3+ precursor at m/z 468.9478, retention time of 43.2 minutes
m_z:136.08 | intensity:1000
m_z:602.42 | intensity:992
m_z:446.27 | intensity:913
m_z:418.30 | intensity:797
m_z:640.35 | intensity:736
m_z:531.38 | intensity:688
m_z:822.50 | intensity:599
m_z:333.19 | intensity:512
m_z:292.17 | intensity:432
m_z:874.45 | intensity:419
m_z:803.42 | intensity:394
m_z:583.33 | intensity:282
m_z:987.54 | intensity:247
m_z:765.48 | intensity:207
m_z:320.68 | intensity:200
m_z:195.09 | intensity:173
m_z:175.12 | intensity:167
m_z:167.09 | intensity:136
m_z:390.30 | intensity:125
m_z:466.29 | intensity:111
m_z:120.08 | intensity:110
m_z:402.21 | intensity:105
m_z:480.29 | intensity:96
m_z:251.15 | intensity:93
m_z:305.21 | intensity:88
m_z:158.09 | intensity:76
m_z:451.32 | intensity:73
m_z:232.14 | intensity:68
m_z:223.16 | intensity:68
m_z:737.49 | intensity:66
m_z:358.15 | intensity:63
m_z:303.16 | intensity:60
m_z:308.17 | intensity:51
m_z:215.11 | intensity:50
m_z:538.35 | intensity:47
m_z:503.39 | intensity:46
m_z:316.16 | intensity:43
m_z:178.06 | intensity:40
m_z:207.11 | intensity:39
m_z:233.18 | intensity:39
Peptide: [TMTpro]-LIAYGHLTGR, near certain
PTMs: a TMTpro tag on the N-terminus | Formula: C58[13C]7H106N16[15N]2O16 | Calculated mass: 1403.8210 Da | Explained intensity: 95% | Bonds covered: 9 of 9 | Protein: Brefeldin A-inhibited guanine nucleotide-exchange protein 1 (Arfgef1, G3X9K3) | Organism: Mus musculus | Neutral mass: 1403.822 Da
Matched peaks: 136.08 [immonium Y], 602.42 [b3], 446.27 [y4], 418.30 [b1], 640.35 [y6], 531.38 [b2], 822.50 [b5], 333.19 [y3], 292.17 [y5++], 874.45 [y8], 803.42 [y7], 583.33 [y5], 987.54 [y9], 765.48 [b4], 320.68 [y6++], 195.09 [int. GH], 175.12 [y1], 167.09 [int. GH-CO], 390.30 [a1], 402.21 [y7++], 480.29 [b6++], 251.15 [int. HL], 305.21 [whole tag], 158.09 [y1-NH3], 232.14 [y2], 223.16 [int. HL-CO], 737.49 [a4], 358.15 [int. YGH], 308.17 [int. GHL], 215.11 [y2-NH3], 503.39 [a2], 316.16 [y3-NH3]

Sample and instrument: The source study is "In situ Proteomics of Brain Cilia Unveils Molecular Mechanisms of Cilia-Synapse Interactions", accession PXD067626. This one is from Mus musculus. Sample conditions: extract: streptavidin-enriched biotinylated proteins; fraction: fraction 10. The proteins were cleaved with trypsin. Fragmentation = HCD.